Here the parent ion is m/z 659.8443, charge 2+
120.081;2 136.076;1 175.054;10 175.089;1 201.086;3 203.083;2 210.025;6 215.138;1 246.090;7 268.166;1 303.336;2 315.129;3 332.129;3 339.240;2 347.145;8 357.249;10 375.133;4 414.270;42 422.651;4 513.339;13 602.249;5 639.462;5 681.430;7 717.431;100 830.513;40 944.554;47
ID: [Carbamyl]-MAENLGFVGPLK, probability 0.90
Modified residues: carbamylation on the N-terminus; Elemental formula: C59H95N15O17S; Intensity explained: 87%; Cleavages seen: 8 of 11; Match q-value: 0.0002; Species: Homo sapiens; Precursor neutral mass: 1317.674 Da
Interpreted peaks:
717.431,y7
944.554,y9
414.270,y4
830.513,y8
513.339,y5
175.054,b1
357.249,y3
246.090,b2
375.133,b3
201.086,int(AE)
315.129,int(AEN)
120.081,F immonium
339.240,y3-H2O
268.166,int(GPL)

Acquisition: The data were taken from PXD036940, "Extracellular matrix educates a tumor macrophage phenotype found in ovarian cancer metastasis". Species: Homo sapiens. Sample conditions: clinical group: ovarian cancer metastasis; extract: ECM enrichment, urea solubilization, trypsin digest. The peptides come from proteins digested with trypsin. Analysis was carried out on Q Exactive.